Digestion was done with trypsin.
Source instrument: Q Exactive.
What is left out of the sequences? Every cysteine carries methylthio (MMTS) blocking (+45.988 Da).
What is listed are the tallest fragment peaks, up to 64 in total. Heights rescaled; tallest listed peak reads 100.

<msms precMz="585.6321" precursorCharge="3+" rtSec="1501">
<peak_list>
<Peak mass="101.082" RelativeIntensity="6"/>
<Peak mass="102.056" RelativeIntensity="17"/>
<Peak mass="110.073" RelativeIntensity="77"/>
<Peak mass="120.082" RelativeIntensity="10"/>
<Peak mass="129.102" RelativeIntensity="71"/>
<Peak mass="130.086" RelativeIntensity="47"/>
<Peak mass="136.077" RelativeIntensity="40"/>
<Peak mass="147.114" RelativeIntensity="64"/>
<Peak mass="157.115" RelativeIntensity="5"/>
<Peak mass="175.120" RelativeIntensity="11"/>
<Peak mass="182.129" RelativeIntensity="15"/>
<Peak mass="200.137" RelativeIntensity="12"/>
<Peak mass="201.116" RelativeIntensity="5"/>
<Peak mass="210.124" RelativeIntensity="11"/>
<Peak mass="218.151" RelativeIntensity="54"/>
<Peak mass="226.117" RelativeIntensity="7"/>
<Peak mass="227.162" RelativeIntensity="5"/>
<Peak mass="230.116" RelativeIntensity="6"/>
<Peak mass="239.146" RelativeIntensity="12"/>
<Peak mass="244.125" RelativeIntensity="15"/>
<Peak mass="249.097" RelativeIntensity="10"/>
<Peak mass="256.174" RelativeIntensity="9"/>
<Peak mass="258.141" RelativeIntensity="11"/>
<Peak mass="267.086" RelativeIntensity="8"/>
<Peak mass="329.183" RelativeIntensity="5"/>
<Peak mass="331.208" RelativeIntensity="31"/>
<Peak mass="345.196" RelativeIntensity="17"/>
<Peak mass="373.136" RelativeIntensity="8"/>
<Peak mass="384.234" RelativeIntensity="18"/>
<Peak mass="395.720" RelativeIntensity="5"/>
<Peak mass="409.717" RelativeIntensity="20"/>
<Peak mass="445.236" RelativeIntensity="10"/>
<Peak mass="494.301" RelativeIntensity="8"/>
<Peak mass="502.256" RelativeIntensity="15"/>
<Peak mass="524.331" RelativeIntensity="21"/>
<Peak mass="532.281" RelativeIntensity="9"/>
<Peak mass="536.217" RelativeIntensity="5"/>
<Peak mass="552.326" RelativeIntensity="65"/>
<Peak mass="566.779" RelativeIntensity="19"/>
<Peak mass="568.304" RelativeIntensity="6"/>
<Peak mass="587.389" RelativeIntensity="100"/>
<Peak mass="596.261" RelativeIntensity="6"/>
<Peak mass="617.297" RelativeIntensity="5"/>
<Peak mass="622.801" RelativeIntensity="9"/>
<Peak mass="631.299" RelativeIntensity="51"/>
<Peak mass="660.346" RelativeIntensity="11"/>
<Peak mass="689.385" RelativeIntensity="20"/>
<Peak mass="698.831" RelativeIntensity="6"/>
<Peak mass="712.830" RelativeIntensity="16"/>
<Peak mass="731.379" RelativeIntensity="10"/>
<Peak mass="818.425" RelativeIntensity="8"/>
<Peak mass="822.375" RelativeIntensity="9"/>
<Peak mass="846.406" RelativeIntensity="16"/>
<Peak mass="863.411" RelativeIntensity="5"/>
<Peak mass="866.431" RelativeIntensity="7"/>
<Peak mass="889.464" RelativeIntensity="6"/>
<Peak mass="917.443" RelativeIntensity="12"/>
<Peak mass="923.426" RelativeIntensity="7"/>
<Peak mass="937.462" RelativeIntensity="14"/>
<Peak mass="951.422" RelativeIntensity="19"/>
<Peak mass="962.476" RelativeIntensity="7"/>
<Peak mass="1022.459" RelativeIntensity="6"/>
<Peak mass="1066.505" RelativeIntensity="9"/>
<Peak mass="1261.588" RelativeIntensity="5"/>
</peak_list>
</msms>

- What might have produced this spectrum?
  VRQPAHEANEEYIAK
Estimated confidence: 99%

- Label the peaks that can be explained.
  H immonium = 110.073, y_1-H2O = 129.102, b_5 = 552.326, y_1 = 147.114, y_2 = 218.151, b_11++ = 631.299, y_1-NH3 = 130.086, Y immonium = 136.077, a_5 = 524.331, b_6 = 689.385, b_7++ = 409.717, b_10++ = 566.779, b_3 = 384.234, E immonium = 102.056, b_6++ = 345.196, b_12++ = 712.830, b_9++ = 502.256, y_8 = 937.462, b_8++ = 445.236, y_9 = 1066.505, b_2 = 256.174, b_7 = 818.425, int NEE = 373.136, y_4 = 494.301, int QP = 226.117, y_7 = 866.431, b_8 = 889.464, b_11 = 1261.588

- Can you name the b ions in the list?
  b2, b3, b5, b6, b7, b8, b9, b10, b11 and b12.

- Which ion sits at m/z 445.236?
  m/z 445.236: b_8++, the first 8 residues (VRQPAHEA), charge 2+.

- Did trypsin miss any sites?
  1 missed: after R2.